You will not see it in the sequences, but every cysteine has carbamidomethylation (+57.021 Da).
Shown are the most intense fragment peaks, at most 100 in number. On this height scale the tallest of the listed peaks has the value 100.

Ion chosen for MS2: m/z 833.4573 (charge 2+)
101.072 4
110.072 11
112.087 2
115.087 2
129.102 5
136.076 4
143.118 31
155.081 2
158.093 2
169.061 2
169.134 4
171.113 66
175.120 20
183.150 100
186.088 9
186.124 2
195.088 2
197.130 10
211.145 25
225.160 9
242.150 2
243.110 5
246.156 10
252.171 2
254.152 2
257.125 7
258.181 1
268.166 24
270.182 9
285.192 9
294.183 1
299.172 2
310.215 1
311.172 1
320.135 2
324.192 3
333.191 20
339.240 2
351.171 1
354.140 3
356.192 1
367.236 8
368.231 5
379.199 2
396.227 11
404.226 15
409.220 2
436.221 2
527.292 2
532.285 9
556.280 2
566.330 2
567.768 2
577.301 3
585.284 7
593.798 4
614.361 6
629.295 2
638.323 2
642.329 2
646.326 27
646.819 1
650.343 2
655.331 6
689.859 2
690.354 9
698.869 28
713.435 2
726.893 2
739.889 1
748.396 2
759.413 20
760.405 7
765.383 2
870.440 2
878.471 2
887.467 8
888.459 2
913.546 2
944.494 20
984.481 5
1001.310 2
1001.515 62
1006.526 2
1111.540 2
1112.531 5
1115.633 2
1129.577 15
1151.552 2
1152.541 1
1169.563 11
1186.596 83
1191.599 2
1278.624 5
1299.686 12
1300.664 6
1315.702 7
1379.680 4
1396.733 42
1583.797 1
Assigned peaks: 175.120 y(1) +R, 246.156 y(2) +A, 333.191 y(3) +S, 404.226 y(4) +A, 532.285 y(5) +Q, 646.326 y(6) +N, 759.413 y(7) +L, 887.467 y(8) +Q, 944.494 y(9) +G, 1001.515 y(10) +G, 1129.577 y(11) +Q, 1186.596 y(12) +G, 593.798 y(12)^2, 1299.686 y(13) +I, 650.343 y(13)^2, 1396.733 y(14) +P, 698.869 y(14)^2, 748.396 y(15)^2 +V, 171.113 b(2) +AV, 270.182 b(3) +V, 367.236 b(4) +P, 158.093 y(1)-NH3, 629.295 y(6)-NH3, 870.440 y(8)-NH3, 984.481 y(10)-NH3, 556.280 y(11)-H2O^2, 1169.563 y(12)-NH3, 585.284 y(12)-NH3^2, 689.859 y(14)-H2O^2, 690.354 y(14)-NH3^2, 739.889 y(15)-NH3^2, 252.171 b(3)-H2O, 1315.702 b(14)-H2O, 143.118 a(2), 339.240 a(4), 169.134 internal VP-CO, 183.150 internal PI-CO, 186.088 internal GQ, 197.130 internal VP, 211.145 internal PI, 242.150 internal QL, 243.110 internal NQ, 268.166 internal PIG, 299.172 internal IGQ, 310.215 internal VPI, 356.192 internal QLN, 396.227 internal PIGQ, 101.072 Imm-Q, 112.087 Imm-R-NH3
Possible peptides: {"AVVPIGQGGQLNQASAR": "99%"}
Formula: C70H120N24O23; Calculated mass: 1664.8958 Da; Bond coverage: 15 of 16; From protein: Pyridine nucleotide-disulfide oxidoreductase (ndi-1, Q7RXQ5); Position in protein: 138-154; Protein's organism: Neurospora crassa

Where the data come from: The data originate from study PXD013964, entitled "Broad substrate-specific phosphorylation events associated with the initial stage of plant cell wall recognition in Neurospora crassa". The sample comes from Neurospora crassa. The proteins underwent trypsin digestion. Acquisition instrument: Q Exactive.